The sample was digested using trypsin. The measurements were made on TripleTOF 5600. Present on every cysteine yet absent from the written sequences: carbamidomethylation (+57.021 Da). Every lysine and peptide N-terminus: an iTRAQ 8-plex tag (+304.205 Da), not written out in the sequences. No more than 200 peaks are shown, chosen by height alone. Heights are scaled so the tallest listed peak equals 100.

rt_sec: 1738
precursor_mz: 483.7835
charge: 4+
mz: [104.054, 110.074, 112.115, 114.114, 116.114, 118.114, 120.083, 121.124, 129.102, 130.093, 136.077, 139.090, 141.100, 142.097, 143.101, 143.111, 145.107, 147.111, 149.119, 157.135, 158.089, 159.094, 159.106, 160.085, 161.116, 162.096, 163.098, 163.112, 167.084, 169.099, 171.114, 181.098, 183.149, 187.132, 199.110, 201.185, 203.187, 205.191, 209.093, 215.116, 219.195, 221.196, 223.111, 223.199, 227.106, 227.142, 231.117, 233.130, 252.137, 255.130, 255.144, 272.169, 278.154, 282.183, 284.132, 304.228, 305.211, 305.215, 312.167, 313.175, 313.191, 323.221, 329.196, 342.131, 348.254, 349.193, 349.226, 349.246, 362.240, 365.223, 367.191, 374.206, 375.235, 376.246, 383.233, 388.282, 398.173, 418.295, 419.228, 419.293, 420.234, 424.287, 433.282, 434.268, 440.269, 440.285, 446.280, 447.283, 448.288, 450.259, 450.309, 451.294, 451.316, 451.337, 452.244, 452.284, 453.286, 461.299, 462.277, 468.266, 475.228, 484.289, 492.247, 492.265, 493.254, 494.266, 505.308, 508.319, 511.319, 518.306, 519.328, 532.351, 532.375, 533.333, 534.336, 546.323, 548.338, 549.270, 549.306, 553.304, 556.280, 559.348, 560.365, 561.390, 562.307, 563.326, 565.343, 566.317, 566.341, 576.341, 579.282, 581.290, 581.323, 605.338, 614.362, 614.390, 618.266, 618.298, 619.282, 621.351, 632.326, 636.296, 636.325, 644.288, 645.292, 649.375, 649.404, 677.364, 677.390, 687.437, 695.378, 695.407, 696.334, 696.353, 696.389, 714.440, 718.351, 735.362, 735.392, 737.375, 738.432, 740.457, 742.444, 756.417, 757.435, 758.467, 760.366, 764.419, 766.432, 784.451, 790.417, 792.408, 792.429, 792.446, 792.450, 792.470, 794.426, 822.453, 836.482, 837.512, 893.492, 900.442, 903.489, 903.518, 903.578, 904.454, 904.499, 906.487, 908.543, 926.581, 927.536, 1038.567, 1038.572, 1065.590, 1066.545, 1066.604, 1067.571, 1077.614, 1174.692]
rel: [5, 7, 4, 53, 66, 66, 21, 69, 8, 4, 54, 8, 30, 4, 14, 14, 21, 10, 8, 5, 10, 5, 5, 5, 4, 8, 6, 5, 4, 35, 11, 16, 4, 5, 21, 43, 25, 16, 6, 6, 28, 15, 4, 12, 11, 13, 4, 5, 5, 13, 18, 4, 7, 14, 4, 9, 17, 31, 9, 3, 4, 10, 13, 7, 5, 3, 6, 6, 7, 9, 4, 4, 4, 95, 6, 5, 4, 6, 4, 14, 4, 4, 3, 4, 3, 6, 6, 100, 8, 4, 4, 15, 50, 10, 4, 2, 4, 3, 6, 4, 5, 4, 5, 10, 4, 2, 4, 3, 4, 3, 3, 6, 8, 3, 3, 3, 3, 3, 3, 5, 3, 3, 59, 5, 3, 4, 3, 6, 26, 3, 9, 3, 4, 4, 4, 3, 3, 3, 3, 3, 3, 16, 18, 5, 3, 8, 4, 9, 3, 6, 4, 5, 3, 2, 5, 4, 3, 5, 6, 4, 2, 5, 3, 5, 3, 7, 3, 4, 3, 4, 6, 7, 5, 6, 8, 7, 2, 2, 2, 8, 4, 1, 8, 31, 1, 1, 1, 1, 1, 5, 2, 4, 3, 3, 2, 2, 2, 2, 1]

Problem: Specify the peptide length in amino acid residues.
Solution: Residues: 13.

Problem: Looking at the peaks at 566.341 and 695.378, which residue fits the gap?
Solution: Between the peaks lies a gap of 129.037, matching glutamate (E), for which the residue mass is 129.043.

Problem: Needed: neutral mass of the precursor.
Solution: 1931.105 Da, where the mass equals 4 times (m/z − 1.00728).

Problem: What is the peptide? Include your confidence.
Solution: AALPTPALTPEDK
Probability correct: 0.99

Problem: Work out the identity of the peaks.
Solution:
114.114 reporter
116.114 reporter
118.114 reporter
305.211 intact tag
348.254 a1
376.246 b1
419.293 a2
447.283 b2
448.288 b2 M+1
451.316 y1
532.375 a3
560.365 b3
566.341 y2
581.323 int(PTPALT)
695.378 y3
740.457 b5-H2O
758.467 b5
792.429 y4
837.512 b6-H2O
908.543 b7-H2O